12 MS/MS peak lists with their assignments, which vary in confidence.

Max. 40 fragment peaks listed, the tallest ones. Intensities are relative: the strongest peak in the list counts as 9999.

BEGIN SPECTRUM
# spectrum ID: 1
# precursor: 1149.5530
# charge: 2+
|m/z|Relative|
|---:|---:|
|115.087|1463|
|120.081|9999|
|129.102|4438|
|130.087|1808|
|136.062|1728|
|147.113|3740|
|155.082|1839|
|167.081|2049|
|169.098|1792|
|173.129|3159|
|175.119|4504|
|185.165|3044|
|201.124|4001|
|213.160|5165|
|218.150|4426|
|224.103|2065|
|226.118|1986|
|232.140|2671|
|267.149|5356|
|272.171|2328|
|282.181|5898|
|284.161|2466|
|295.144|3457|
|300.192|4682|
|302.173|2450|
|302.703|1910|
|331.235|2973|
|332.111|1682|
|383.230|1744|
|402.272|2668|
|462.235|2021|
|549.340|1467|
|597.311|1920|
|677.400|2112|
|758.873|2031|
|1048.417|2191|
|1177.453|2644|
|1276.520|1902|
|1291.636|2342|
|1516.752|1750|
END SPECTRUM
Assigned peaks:
147.113,y(1) +K
218.150,y(2) +A
331.235,y(3) +L
402.272,y(4) +A
549.340,y(5) +F
677.400,y(6) +Q
1291.636,y(12)
1516.752,y(15) +PGA
758.873,y(15)^2+
213.160,b(2) +VL
300.192,b(3) +S
129.102,y(1)-18
130.087,y(1)-17
201.124,y(2)-17
282.181,b(3)-18
185.165,a(2)
155.082,internal PG
226.118,internal PGA
284.161,internal SIT-18
302.173,internal SIT
120.081,imm F
Best candidate: VLSITTS(ph)PGAGANQEDQFALAK
Probability correct: 70%
Runners-up: VLSITT(ph)SPGAGANQEDQFALAK (15%); VLSIT(ph)TSPGAGANQEDQFALAK (10%)
The doubt is over which residue is modified.
Source protein: Endosomal peripheral membrane protein (NCU05634, Q7S5S4) | Species: Neurospora crassa | Precursor neutral mass: 2297.091 Da

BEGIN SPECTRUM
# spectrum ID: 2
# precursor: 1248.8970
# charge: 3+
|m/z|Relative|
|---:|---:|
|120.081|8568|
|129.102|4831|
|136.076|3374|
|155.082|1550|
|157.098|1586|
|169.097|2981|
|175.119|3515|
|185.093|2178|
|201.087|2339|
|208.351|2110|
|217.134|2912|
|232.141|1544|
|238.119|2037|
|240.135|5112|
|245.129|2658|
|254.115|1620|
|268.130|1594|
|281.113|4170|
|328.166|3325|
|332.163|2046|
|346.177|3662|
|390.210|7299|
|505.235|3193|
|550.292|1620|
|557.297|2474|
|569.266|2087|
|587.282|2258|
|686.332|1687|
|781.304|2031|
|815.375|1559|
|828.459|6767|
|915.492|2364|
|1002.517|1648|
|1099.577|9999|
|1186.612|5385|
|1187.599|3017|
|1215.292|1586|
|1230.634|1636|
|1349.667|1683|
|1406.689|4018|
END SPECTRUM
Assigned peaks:
175.119,y(1) +R
232.141,y(2) +G
390.210,y(4) +SA
505.235,y(5) +D
828.459,y(8) +PLL
915.492,y(9) +S
1002.517,y(10) +S
1099.577,y(11) +P
550.292,y(11)^2+
1186.612,y(12) +S
1349.667,y(13) +Y
1406.689,y(14) +G
155.082,b(2)-18
587.282,b(6)-98
157.098,internal SP-28
169.097,internal PA
185.093,internal SP
217.134,internal PF-28
240.135,internal PAA
245.129,internal PF
328.166,internal PFT-18
332.163,internal SPF
346.177,internal PFT
120.081,imm F
136.076,imm Y
Best candidate: ATS(ph)PFTPTSPFSYGGYSPSSPAAGYSPSSPLLDSAGR
Probability correct: 15%
Runners-up: ATSPFT(ph)PTSPFSYGGYSPSSPAAGYSPSSPLLDSAGR (15%); ATSPFTPTS(ph)PFSYGGYSPSSPAAGYSPSSPLLDSAGR (15%); ATSPFTPTSPFSYGGYSPSS(ph)PAAGYSPSSPLLDSAGR (10%)
The doubt is over which residue is modified.
Precursor neutral mass: 3743.669 Da

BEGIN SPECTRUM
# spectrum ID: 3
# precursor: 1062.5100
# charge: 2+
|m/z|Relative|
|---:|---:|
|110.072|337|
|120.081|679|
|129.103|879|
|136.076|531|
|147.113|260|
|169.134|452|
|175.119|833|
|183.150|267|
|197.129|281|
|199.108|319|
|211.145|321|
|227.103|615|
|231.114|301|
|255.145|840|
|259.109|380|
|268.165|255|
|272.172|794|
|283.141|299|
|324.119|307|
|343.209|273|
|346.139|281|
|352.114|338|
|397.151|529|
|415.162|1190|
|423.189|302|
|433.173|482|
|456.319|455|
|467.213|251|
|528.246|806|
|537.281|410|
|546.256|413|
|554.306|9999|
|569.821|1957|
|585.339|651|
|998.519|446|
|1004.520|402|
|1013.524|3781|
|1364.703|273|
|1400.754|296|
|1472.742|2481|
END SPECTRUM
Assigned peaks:
175.119,y(1) +R
272.172,y(2) +P
343.209,y(3) +A
554.306,y(5) +PN
569.821,y(10)^2+
255.145,y(2)-17
537.281,y(5)-17
1364.703,y(12)-17
259.109,b(2)-98
346.139,b(3)-98
433.173,b(4)-98
546.256,b(5)-98
1472.742,b(13)-98
1013.524,prec-98^2+
283.141,internal PNA
120.081,imm F
Best candidate: (ac)-S(ph)FSSLVQDLSLRDPNAPR
Probability correct: 40%
Runners-up: (ac)-SFSS(ph)LVQDLSLRDPNAPR (30%); (ac)-SFS(ph)SLVQDLSLRDPNAPR (25%)
The doubt is over which residue is modified.
Source protein: Delta-aminolevulinic acid dehydratase (NCU01013, Q7S819) | Species: Neurospora crassa | Precursor neutral mass: 2123.005 Da

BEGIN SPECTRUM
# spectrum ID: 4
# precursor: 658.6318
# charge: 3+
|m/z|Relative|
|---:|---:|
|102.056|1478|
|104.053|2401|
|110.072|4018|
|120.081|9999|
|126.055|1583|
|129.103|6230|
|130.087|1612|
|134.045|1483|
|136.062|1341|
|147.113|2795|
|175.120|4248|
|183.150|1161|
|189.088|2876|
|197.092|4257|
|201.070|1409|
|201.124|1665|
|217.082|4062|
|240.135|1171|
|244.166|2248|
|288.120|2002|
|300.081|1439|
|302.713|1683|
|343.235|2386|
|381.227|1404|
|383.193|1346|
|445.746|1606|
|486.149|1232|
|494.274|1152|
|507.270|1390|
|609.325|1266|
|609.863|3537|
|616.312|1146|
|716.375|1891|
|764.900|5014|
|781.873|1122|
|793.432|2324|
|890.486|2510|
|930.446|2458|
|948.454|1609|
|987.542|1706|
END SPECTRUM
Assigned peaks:
175.120,y(1) +R
507.270,y(4) +FGQ
948.454,y(9)
930.446,y(9)-18
781.873,y(15)-98^2+
197.092,b(2)-18
383.193,b(4)-98
288.120,internal SAE
102.056,imm E
110.072,imm H
120.081,imm F
Best candidate: (ac)-TAVS(ph)LHASHPGSAEFGQR
Probability correct: 65%
Runners-up: (ac)-TAVSLHAS(ph)HPGSAEFGQR (15%); (ac)-TAVSLHASHPGS(ph)AEFGQR (5%)
The doubt is over which residue is modified.
Source protein: TORC1 growth control complex subunit Kog1 (NCU00621, Q7SI31) | Species: Neurospora crassa | Precursor neutral mass: 1972.874 Da

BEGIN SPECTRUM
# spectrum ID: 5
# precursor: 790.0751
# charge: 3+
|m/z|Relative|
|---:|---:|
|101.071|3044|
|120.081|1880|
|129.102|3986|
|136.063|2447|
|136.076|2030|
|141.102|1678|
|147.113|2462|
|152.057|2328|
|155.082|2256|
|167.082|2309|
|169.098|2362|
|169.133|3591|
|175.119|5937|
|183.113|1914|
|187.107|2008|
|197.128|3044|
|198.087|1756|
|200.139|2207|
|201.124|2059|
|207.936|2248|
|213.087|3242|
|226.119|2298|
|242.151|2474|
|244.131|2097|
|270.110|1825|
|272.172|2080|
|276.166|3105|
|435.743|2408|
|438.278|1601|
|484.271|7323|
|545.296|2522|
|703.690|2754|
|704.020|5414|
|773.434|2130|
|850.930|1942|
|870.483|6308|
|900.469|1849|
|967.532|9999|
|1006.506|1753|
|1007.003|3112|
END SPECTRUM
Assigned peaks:
175.119,y(1) +R
773.434,y(7)
870.483,y(8) +P
435.743,y(8)^2+
967.532,y(9) +P
484.271,y(9)^2+
101.071,a(1)
200.139,a(2)
226.119,internal ATA-18
244.131,internal ATA
Best candidate: QVSS(ph)PLPVLQASNPPATAQNIR
Probability correct: 45%
Runners-up: QVS(ph)SPLPVLQASNPPATAQNIR (10%)
The doubt is over which residue is modified.
Precursor neutral mass: 2367.203 Da

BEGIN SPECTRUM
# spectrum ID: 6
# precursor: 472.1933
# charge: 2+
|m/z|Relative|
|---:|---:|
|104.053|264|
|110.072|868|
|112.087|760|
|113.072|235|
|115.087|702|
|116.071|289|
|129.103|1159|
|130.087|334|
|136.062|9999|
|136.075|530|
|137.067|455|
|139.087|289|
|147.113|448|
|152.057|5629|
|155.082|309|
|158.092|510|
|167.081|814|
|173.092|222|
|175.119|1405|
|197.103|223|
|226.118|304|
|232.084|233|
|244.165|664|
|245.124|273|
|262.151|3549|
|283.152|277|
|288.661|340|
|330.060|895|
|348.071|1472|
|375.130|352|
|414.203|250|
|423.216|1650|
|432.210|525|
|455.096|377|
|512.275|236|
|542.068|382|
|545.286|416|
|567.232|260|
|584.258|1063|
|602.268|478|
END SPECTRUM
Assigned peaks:
175.119,y(1) +R
262.151,y(2) +S
158.092,y(1)-17
245.124,y(2)-17
197.103,b(2)-17
283.152,b(3)-98
584.258,b(5)-98
112.087,imm R-17
Best candidate: RGS(ph)WDSR
Probability correct: 95%
Explained intensity: 20% | Backbone bonds with an ion: 2 of 6 | Source protein: BHLH domain-containing protein (NCU02957, V5IRG9) | Species: Neurospora crassa | Precursor neutral mass: 942.372 Da

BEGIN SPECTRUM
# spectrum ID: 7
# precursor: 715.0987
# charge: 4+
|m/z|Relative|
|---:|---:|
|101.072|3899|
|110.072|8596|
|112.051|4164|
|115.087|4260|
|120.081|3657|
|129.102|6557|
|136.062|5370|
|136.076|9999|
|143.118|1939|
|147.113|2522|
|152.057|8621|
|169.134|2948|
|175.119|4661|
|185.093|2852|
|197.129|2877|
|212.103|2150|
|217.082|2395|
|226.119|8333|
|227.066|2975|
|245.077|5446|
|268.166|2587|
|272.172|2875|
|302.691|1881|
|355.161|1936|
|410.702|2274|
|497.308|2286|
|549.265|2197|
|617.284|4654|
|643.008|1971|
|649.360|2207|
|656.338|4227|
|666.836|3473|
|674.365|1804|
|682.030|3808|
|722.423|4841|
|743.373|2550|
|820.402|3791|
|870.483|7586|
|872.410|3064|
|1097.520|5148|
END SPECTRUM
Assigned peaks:
175.119,y(1) +R
272.172,y(2) +P
656.338,y(6)
743.373,y(7) +S
872.410,y(8) +E
1097.520,y(10) +PQ
549.265,y(10)^2+
101.072,a(1)
Best candidate: QRAPTITIDTTAVS(ph)PQPQESPESAPR
Probability correct: 30%
Runners-up: QRAPT(ph)ITIDTTAVSPQPQESPESAPR (10%); QRAPTIT(ph)IDTTAVSPQPQESPESAPR (10%); QRAPTITIDT(ph)TAVSPQPQESPESAPR (5%)
The doubt is over which residue is modified.
Precursor neutral mass: 2856.366 Da

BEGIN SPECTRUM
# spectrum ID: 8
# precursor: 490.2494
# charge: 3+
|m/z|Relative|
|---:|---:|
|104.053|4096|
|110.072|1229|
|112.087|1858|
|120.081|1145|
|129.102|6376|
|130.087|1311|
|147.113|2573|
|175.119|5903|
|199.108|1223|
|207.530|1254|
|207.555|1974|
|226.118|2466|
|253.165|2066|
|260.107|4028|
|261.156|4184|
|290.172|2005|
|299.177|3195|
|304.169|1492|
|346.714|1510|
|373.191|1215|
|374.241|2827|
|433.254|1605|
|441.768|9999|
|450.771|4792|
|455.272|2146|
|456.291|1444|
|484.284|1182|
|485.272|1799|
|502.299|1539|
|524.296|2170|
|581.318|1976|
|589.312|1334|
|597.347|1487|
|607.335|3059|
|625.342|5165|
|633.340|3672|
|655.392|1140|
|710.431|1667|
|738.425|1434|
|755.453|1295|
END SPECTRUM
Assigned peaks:
147.113,y(1) +K
261.156,y(2) +N
374.241,y(3) +L
502.299,y(4) +Q
633.340,y(5) +M
455.272,b(4)
129.102,y(1)-18
130.087,y(1)-17
485.272,y(4)-17
253.165,b(2)-17
524.296,b(5)-98
625.342,b(6)-98
738.425,b(7)-98
373.191,internal IMQ
104.053,imm M
112.087,imm R-17
Best candidate: IRANS(ph)TIMQLNK
Probability correct: 85%
Runners-up: IRANST(ph)IMQLNK (15%)
The doubt is over which residue is modified.
Explained intensity: 43% | Backbone bonds with an ion: 6 of 11 | Source protein: Pyruvate carboxylase (suc, Q7SHV6) | Species: Neurospora crassa | Precursor neutral mass: 1467.726 Da

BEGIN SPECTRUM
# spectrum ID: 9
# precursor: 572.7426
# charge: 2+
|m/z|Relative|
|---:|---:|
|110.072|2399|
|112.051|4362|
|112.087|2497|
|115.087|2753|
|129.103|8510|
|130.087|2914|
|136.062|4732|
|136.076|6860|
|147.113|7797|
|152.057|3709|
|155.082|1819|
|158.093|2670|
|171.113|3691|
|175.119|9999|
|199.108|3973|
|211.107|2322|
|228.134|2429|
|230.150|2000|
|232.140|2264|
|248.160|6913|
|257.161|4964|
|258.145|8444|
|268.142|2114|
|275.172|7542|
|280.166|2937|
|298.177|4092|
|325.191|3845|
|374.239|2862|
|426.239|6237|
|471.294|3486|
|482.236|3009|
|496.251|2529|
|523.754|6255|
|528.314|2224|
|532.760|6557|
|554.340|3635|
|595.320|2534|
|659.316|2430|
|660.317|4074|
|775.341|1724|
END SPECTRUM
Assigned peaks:
175.119,y(1) +R
482.236,y(4) +GSY
595.320,y(5) +I
268.142,b(2) +(pyro)-QR
158.093,y(1)-17
523.754,prec-98^2+
258.145,internal IGS
112.087,imm R-17
136.076,imm Y
Best candidate: (pyro)-QRS(ph)DIGSYR
Probability correct: 99%
Explained intensity: 27% | Backbone bonds with an ion: 4 of 8 | Source protein: Uncharacterized protein (NCU01818, Q7RWC3) | Species: Neurospora crassa | Precursor neutral mass: 1143.471 Da

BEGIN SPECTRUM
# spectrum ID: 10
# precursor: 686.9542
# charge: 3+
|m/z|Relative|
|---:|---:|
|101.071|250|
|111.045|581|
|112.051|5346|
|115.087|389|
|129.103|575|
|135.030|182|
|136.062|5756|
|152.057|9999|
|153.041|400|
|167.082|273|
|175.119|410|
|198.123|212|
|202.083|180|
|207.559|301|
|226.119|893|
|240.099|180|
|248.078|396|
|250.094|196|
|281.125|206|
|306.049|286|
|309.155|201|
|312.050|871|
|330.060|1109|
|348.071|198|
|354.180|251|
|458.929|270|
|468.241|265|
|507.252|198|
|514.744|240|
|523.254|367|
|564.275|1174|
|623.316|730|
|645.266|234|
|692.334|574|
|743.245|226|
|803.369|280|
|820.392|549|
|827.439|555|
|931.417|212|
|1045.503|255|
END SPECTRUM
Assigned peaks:
175.119,y(1) +R
507.252,y(5)
564.275,y(6) +G
692.334,y(7) +Q
820.392,y(8) +Q
1045.503,y(10) +PQ
523.254,y(10)^2+
743.245,b(6)
803.369,y(8)-17
931.417,y(9)-17
514.744,y(10)-17^2+
281.125,b(3)-98
645.266,b(6)-98
101.071,imm Q
Best candidate: NPS(ph)SNYPSSPQQQGGTSSR
Probability correct: 30%
Runners-up: NPSS(ph)NYPSSPQQQGGTSSR (30%); NPSSNYPSS(ph)PQQQGGTSSR (15%); NPSSNY(ph)PSSPQQQGGTSSR (10%)
The doubt is over which residue is modified.
Source protein: non-specific serine/threonine protein kinase (vel, Q7RYQ4) | Species: Neurospora crassa | Precursor neutral mass: 2057.841 Da

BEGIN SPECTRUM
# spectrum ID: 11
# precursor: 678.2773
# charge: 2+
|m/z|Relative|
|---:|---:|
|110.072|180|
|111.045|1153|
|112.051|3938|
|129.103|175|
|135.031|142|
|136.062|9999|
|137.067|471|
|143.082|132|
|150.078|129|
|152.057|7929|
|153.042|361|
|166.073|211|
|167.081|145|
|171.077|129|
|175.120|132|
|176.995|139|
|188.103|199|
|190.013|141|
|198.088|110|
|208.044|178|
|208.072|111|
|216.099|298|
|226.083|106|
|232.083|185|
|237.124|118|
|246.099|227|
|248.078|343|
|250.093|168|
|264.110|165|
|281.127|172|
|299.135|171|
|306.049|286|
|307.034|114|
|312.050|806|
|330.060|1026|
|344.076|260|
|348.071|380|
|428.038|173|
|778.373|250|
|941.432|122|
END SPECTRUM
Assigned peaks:
175.120,y(1) +R
216.099,b(2) +NT
778.373,y(8)-98
941.432,y(9)-98
198.088,b(2)-18
299.135,b(3)-18
188.103,a(2)
Best candidate: NTTYT(ph)SSTASSR
Probability correct: 25%
Runners-up: NTTYTS(ph)STASSR (20%); NTTYTSS(ph)TASSR (10%); NTTYTSSTASS(ph)R (10%)
The doubt is over which residue is modified.
Precursor neutral mass: 1354.540 Da

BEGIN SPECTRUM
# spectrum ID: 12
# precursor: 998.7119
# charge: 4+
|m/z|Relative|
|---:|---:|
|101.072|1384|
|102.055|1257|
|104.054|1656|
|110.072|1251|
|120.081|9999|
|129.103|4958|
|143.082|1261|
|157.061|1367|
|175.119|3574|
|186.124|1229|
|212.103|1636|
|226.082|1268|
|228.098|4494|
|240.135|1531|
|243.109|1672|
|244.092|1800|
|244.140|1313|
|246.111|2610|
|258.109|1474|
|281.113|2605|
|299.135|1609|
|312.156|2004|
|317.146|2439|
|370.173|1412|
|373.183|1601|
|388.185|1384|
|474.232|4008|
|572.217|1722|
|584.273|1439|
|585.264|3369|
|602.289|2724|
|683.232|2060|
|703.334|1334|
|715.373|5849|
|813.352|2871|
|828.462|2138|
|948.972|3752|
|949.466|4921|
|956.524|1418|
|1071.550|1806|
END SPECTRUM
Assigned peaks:
175.119,y(1) +R
572.217,y(4) +TES(ph)
813.352,y(6) +IQ
585.264,y(9)^2+ +DQI
246.111,b(3) +SSA
317.146,b(4) +A
388.185,b(5) +A
703.334,b(8) +DSI
244.140,y(2)-98
373.183,y(3)-98
474.232,y(4)-98
602.289,y(5)-98
683.232,y(5)-17
715.373,y(6)-98
828.462,y(7)-98
956.524,y(8)-98
1071.550,y(9)-98
157.061,b(2)-18
228.098,b(3)-18
299.135,b(4)-18
370.173,b(5)-18
143.082,internal AA
243.109,internal NQ
244.092,internal QD
258.109,internal AAD
312.156,internal DPV
101.072,imm Q
102.055,imm E
104.054,imm M
110.072,imm H
Best candidate: SSAAADSIANSNINTTHLDPVDAAIMNQDQIIQTES(ph)R
Probability correct: 85%
Runners-up: SSAAADSIANSNINTTHLDPVDAAIMNQDQIIQT(ph)ESR (5%)
The doubt is over which residue is modified.
Explained intensity: 66% | Backbone bonds with an ion: 8 of 36 | Source protein: choline-phosphate cytidylyltransferase (NCU03880, Q7RXH0) | Species: Neurospora crassa | Precursor neutral mass: 3990.818 Da

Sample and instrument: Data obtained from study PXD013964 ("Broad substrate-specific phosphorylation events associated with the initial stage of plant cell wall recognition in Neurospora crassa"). Sample from Neurospora crassa. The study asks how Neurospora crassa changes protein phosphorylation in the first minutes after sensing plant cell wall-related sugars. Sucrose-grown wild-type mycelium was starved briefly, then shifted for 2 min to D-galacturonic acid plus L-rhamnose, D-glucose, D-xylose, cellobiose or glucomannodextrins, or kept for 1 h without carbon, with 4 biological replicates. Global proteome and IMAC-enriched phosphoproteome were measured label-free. Proteolysis: trypsin. MS instrument: Q Exactive.